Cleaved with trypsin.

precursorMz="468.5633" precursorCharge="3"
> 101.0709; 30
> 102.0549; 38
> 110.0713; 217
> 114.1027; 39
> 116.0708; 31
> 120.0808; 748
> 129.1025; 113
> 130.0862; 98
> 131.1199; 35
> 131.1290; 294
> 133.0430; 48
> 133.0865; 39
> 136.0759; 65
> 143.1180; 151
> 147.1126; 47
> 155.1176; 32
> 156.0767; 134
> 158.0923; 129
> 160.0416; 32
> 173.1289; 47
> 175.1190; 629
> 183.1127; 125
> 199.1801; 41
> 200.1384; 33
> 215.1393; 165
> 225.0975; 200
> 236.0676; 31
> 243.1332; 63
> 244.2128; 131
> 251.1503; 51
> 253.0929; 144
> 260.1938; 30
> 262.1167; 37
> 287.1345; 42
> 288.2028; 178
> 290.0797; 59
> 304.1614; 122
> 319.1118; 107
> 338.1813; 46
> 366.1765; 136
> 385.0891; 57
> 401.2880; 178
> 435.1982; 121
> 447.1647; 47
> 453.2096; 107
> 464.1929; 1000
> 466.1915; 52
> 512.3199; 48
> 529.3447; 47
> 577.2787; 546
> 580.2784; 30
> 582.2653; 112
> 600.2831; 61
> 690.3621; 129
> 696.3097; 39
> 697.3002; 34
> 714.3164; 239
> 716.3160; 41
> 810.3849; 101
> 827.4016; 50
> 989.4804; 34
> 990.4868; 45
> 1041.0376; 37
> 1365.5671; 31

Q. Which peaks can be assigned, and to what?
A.
y1 +R 175.12
y2 +E 304.16
y3 +C[+57.0215] 464.19
y4 +L 577.28
y5 +L 690.36
b2 +N[+0.9840]H 253.09
b3 +L 366.18
b4 +S 453.21
b5 +F 600.28
b6 +N 714.32
b7 +L 827.40
y1-NH3 158.09
y2-NH3 287.13
y3-NH3 447.16
b2-NH3 236.07
b4-H2O 435.20
b5-H2O 582.27
b6-H2O 696.31
b6-NH3 697.30
b7-NH3 810.38
a2 225.10
a3 338.18
HL internal 251.15
FN internal 262.12
C[+57.0215]E internal 290.08
imm E 102.05
imm H 110.07
imm F 120.08
imm C(cam) 133.04

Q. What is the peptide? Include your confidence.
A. N[+0.9840]HLSFNLLC[+57.0215]ER
Match probability: 0.99
Competing matches: nothing close

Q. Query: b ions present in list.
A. b2, b3, b4, b5, b6 and b7.

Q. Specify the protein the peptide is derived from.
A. Uncharacterized protein (F7218_01725, A0A7K1NYV7, Helicobacter pylori), residues 23 to 33; it is shared, with other genes numbering 35.

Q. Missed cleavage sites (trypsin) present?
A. None present.